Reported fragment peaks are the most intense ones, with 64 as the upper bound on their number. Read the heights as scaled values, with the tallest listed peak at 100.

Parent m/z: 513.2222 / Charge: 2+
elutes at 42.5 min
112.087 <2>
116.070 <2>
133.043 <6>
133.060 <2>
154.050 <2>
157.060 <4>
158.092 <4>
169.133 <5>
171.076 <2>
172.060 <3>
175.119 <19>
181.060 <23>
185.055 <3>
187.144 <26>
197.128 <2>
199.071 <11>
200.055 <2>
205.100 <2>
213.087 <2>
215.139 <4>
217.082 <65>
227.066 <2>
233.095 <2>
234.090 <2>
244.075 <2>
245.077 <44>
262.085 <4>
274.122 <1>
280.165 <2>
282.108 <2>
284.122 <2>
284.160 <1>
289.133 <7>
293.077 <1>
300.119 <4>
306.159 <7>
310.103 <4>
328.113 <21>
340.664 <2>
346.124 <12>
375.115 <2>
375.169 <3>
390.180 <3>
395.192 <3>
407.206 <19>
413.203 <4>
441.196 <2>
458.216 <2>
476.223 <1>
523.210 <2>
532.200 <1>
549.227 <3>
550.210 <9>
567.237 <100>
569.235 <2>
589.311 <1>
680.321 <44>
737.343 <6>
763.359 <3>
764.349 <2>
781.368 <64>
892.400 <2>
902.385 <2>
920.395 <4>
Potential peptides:
1. DETIC(+57.02)TMR: firm
Matched intensity: 82%; Backbone bonds with an ion: 6 of 7; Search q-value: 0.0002; Residues the ladder does not order: D1-E2
Peak annotations:
112.087 → immonium R-NH3
133.043 → immonium C(cam)
158.092 → y1-NH3
175.119 → y1
187.144 → internal-TI-CO
197.128 → internal-TI-H2O
205.100 → internal-TM-CO
215.139 → internal-TI
217.082 → a2
227.066 → b2-H2O
233.095 → internal-TM
234.090 → internal-C(+57.02)T-CO
244.075 → internal-C(+57.02)T-H2O
245.077 → b2
262.085 → internal-C(+57.02)T
274.122 → internal-IC(+57.02)
284.122 → y4++
289.133 → y2-NH3
306.159 → y2
328.113 → b3-H2O
340.664 → y5++
346.124 → b3
375.169 → internal-TIC(+57.02)
390.180 → y3-NH3
407.206 → y3
441.196 → b4-H2O
549.227 → y4-H2O
550.210 → y4-NH3
567.237 → y4
680.321 → y5
763.359 → y6-H2O
764.349 → y6-NH3
781.368 → y6
892.400 → y7-H2O

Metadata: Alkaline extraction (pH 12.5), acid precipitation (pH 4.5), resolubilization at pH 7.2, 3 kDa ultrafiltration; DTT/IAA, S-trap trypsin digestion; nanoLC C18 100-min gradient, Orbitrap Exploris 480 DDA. Recorded for this sample: organism: Glycine max; material: soybean protein isolate; extract: alkaline extraction, acid precipitation, soluble at pH 7.2, ultrafiltration 3 kDa. Protease used: trypsin. Mass spectrometer: Orbitrap Exploris 480. Fragmentation method: HCD.